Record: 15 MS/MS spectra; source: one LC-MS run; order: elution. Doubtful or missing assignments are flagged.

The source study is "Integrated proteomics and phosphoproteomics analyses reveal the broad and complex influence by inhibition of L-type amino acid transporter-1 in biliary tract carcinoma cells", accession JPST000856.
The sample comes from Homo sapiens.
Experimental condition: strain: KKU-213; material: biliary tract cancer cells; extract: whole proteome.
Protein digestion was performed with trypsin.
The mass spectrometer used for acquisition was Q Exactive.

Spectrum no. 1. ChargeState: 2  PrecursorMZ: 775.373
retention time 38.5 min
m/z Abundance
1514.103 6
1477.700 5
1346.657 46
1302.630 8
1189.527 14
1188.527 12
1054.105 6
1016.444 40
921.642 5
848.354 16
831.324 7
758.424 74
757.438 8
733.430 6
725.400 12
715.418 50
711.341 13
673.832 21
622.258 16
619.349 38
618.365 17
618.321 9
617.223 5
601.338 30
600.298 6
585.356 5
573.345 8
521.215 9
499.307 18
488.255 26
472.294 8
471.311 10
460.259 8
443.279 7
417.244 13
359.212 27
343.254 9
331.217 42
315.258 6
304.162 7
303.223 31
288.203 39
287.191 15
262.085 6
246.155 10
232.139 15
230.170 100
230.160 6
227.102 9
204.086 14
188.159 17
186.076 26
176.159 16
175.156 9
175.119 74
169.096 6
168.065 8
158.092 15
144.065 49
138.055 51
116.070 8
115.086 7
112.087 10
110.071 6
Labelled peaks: none made
Peptide call: no confident match
Precursor neutral mass: 1548.731 Da

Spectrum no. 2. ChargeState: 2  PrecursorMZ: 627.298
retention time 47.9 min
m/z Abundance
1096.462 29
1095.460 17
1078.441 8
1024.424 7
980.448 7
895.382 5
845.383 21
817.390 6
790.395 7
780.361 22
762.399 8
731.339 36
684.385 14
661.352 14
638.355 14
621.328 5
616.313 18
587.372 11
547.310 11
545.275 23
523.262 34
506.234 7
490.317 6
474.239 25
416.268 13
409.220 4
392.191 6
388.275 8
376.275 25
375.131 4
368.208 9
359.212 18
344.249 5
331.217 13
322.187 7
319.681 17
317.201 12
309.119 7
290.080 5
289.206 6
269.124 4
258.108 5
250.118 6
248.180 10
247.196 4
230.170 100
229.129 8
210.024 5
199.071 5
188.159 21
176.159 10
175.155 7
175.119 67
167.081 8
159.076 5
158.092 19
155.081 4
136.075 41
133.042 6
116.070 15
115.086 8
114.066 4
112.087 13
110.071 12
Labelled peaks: {"175.12": "y1 +R", "317.20": "b1 +[TMT6plex]-S", "416.27": "b2 +V", "547.31": "b3 +M", "661.35": "b4 +N", "790.40": "b5 +E", "158.09": "y1-NH3", "289.21": "a1", "388.28": "a2", "762.40": "a5", "112.09": "imm. R-NH3", "133.04": "imm. C(cam)", "230.17": "tag ion"}
Peptide call: [TMT6plex]-SVMNEC[Carbamidomethyl]ER - 75% / anything else - 25%
Precursor neutral mass: 1252.581 Da

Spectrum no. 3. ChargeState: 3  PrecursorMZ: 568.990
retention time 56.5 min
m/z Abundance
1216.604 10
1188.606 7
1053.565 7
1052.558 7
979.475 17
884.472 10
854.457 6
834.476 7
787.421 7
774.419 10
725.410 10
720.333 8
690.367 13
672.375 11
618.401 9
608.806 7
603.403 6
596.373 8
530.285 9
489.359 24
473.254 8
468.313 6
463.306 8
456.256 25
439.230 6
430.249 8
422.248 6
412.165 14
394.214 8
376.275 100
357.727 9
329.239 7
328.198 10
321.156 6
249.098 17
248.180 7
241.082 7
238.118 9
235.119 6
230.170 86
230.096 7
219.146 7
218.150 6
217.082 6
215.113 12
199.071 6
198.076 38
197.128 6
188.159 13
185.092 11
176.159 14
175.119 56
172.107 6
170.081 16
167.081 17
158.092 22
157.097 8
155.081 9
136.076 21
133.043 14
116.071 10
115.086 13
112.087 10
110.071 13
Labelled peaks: {"376.28": "y1 +K[TMT6plex]", "489.36": "y2 +I", "618.40": "y3 +E", "473.25": "b2 +[TMT6plex]-EN", "1216.60": "b8", "608.81": "b8²⁺", "1188.61": "a8", "112.09": "imm. R-NH3", "230.17": "tag ion"}
Peptide call: [TMT6plex]-ENTDLREEIK[TMT6plex] - 40% / anything else - 60%
Precursor neutral mass: 1703.948 Da

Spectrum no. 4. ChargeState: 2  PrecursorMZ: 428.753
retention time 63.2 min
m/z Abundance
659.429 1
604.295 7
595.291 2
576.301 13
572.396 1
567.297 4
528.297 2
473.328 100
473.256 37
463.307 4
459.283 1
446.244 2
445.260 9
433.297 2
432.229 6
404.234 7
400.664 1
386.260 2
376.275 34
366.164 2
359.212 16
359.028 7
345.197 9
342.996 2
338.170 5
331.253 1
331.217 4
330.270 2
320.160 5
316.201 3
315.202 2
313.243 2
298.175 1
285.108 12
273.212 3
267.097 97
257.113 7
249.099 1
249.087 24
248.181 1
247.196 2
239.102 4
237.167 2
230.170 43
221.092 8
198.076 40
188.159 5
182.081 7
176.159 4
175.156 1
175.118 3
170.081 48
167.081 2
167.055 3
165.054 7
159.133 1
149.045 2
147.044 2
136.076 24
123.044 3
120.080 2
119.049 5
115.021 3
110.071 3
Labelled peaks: none made
Peptide call: unassigned
Precursor neutral mass: 855.491 Da

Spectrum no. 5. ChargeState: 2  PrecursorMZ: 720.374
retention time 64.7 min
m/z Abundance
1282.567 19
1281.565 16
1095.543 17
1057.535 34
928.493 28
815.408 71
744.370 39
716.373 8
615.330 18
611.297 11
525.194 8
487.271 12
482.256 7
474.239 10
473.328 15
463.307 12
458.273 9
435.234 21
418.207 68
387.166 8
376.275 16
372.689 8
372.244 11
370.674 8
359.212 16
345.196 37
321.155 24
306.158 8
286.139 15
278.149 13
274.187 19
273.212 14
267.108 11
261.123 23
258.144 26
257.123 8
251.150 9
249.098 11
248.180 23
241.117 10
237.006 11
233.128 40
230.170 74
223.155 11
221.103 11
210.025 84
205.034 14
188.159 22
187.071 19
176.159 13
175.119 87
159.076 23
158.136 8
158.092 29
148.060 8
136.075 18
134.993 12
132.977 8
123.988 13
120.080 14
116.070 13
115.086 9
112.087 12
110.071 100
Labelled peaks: none made
Peptide call: no peptide assigned
Precursor neutral mass: 1438.733 Da

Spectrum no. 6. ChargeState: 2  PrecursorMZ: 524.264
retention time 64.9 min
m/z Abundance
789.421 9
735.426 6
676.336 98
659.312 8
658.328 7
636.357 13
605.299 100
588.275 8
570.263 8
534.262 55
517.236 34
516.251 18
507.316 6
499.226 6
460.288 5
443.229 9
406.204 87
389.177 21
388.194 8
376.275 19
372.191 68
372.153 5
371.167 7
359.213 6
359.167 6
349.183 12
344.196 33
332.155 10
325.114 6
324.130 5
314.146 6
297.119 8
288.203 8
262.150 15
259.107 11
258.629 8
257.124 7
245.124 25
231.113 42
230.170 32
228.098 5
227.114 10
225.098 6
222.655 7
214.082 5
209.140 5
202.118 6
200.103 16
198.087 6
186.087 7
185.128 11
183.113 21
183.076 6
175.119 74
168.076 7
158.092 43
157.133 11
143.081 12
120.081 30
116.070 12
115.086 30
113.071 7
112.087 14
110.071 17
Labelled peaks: none made
Peptide call: none found
Precursor neutral mass: 1046.513 Da

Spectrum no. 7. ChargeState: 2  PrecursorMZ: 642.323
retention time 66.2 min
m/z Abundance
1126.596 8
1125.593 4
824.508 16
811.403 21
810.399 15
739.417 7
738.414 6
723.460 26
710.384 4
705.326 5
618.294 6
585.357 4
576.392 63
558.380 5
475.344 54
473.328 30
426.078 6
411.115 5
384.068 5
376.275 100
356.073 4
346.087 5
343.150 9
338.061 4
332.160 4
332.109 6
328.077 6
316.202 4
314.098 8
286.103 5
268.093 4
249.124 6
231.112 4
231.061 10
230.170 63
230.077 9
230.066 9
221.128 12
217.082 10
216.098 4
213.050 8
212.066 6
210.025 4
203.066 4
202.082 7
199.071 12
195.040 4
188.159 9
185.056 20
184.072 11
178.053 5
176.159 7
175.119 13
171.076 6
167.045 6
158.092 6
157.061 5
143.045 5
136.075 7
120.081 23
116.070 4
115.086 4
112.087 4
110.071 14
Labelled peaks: none made
Peptide call: unknown
Precursor neutral mass: 1282.631 Da

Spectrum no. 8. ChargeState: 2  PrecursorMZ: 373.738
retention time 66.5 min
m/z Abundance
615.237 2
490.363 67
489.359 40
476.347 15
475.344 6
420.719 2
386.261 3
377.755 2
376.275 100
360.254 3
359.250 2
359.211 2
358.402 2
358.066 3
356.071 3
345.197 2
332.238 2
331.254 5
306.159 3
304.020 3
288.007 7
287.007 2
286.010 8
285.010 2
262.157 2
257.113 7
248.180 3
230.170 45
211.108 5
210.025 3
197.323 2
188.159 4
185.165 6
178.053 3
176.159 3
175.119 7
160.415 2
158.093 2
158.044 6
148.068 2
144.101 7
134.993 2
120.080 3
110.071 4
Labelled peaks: none made
Peptide call: no confident match
Precursor neutral mass: 745.461 Da

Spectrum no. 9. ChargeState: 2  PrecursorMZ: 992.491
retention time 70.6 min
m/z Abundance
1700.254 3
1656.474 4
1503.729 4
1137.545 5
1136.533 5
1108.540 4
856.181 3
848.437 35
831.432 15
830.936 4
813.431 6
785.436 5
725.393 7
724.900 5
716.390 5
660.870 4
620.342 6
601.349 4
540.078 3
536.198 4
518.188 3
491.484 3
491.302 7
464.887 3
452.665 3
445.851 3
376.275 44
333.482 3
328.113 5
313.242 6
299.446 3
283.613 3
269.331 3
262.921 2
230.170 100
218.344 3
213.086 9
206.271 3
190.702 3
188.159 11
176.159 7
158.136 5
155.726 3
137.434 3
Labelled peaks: none made
Peptide call: unidentified
Precursor neutral mass: 1982.967 Da

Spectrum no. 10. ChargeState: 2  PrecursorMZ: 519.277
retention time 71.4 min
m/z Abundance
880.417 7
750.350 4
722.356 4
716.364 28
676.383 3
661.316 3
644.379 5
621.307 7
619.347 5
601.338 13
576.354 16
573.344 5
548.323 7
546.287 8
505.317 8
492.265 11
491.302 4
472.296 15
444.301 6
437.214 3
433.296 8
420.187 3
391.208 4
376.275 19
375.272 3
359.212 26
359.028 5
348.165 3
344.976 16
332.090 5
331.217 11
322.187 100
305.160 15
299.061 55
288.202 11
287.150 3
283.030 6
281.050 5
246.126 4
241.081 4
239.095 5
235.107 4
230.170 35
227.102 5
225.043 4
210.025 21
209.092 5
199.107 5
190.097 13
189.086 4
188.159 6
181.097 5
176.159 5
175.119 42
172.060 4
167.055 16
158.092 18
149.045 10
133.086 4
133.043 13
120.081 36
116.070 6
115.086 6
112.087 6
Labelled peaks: none made
Peptide call: no peptide assigned
Precursor neutral mass: 1036.539 Da

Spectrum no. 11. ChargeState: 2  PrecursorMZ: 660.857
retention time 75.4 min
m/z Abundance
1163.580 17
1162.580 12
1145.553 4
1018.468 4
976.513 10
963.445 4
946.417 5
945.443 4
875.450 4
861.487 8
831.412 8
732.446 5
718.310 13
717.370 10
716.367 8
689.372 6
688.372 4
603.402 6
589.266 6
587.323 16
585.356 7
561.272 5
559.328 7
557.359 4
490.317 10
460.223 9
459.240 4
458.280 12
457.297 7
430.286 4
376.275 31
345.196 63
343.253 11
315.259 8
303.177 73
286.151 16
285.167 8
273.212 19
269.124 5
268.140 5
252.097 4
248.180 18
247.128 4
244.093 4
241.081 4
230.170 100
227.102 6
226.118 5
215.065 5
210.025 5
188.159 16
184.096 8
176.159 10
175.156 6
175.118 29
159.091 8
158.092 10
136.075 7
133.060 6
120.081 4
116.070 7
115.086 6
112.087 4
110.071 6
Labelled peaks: none made
Peptide call: no confident match
Precursor neutral mass: 1319.699 Da

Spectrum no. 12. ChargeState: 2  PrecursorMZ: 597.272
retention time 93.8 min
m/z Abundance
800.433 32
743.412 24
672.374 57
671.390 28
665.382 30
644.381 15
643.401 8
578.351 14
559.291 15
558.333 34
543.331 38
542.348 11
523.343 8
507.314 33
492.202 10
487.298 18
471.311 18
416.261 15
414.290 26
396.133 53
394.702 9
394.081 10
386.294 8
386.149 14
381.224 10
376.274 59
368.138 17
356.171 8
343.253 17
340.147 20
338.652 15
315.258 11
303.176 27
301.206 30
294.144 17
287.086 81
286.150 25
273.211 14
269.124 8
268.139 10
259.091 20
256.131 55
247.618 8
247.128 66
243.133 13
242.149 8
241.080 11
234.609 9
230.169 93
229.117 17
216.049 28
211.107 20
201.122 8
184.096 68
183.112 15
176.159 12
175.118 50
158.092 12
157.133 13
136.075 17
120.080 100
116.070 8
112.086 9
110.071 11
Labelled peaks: none made
Peptide call: no reliable match
Precursor neutral mass: 1192.529 Da

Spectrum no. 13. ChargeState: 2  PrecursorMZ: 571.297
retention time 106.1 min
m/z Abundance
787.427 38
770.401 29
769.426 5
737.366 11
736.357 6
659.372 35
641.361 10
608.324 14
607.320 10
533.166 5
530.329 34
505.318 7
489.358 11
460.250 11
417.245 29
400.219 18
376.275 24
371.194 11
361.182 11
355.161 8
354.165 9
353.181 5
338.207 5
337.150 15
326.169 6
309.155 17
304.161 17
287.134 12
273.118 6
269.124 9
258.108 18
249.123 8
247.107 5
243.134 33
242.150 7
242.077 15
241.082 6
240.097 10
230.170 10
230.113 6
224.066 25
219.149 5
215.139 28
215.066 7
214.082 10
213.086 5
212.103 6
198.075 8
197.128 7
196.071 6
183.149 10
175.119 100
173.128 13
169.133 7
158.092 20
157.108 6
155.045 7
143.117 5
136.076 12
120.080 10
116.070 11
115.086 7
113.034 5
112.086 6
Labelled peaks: none made
Peptide call: no peptide assigned
Precursor neutral mass: 1140.579 Da

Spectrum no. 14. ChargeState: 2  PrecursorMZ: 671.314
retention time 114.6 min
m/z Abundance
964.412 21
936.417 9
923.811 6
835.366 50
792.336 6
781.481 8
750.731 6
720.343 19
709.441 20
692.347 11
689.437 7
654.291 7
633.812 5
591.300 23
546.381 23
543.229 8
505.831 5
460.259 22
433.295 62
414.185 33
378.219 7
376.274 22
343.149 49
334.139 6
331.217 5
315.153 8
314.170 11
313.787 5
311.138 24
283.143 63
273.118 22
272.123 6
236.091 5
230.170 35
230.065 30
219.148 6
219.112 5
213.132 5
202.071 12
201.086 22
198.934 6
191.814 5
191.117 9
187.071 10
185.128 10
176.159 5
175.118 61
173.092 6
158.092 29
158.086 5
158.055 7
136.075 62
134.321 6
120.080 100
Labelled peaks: none made
Peptide call: unassigned
Precursor neutral mass: 1340.613 Da

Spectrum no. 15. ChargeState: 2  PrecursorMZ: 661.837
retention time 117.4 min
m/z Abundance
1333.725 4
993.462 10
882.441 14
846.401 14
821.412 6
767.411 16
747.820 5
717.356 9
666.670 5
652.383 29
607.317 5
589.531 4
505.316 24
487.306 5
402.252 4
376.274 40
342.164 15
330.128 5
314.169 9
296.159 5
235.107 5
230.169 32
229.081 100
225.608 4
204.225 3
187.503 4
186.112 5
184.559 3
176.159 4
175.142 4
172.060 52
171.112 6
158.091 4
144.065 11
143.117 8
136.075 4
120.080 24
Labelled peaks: none made
Peptide call: unidentified
Precursor neutral mass: 1321.659 Da